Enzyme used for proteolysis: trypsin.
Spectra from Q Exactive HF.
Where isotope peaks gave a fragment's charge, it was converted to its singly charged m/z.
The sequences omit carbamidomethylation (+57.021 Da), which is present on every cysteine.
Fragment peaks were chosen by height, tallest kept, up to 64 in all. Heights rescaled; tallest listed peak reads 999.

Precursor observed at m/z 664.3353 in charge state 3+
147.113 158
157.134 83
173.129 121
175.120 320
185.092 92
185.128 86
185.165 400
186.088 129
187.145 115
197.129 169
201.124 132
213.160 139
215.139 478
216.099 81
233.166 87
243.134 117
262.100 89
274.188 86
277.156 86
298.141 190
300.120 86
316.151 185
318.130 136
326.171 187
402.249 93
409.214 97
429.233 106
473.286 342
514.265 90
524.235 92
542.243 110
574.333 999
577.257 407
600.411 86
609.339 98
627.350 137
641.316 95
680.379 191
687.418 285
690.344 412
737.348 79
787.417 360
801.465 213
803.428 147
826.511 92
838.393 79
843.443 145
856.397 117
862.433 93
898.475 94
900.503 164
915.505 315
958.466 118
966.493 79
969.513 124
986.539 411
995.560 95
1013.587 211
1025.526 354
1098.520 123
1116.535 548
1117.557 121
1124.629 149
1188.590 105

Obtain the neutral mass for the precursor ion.
The value is 1989.984 Da, the product of (m/z − 1.00728) and 3.

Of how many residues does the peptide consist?
Peptide length = 18 residues.

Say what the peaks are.
175.120 (y1 +R); 274.188 (y2 +V); 402.249 (y3 +Q); 473.286 (y4 +A); 574.333 (y5 +T); 687.418 (y6 +L); 801.465 (y7 +N); 915.505 (y8 +N); 986.539 (y9 +A); 243.134 (b2 +EI); 898.475 (y8-NH3); 969.513 (y9-NH3); 326.171 (b3-H2O); 542.243 (b5-H2O); 641.316 (b6-H2O); 856.397 (b8-H2O); 215.139 (a2); 298.141 (internal-TDV-H2O); 300.120 (internal-TTD-H2O); 316.151 (internal-TDV); 318.130 (internal-TTD)

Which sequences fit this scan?
EITTDVNTMANNLTAQVR, confident, 99%

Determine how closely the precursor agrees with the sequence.
The theoretical value, m/z 664.3336, yields a relative error of +2.6 ppm.

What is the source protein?
histidine kinase (SMACR_00616, A0A8S8ZHC5), residues 631 to 648.